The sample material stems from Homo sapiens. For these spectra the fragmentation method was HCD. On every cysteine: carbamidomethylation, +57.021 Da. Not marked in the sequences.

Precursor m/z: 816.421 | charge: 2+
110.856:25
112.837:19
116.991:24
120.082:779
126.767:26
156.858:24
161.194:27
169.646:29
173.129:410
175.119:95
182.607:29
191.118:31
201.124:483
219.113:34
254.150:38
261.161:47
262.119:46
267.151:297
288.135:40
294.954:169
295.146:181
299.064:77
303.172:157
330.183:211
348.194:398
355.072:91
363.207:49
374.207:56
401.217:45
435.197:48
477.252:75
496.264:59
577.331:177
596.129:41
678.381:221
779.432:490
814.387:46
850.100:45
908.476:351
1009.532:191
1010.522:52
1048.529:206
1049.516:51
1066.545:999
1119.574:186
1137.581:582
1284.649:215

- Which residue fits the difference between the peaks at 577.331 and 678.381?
  The spacing of 101.050 matches threonine (T), whose residue mass is 101.048.

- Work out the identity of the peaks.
  1066.545 = y10; 120.082 = imm F; 1137.581 = y11; 779.432 = y7; 201.124 = b2; 173.129 = a2; 348.194 = b3; 908.476 = y8; 267.151 = FF-CO internal; 678.381 = y6; 1284.649 = y12; 330.183 = b3-H2O; 1048.529 = y10-H2O; 1009.532 = y9; 1119.574 = y11-H2O; 295.146 = FF internal; 577.331 = y5; 175.119 = y1; 477.252 = b4-H2O; 496.264 = y9-H2O++; 1049.516 = y10-NH3; 261.161 = LF internal; 219.113 = FA internal; 191.118 = FA-CO internal

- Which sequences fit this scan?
  SLFFAGTETTSTTLR (secure)

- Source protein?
  Cytochrome P450 2B6 (CYP2B6, P20813), residues 294 to 308.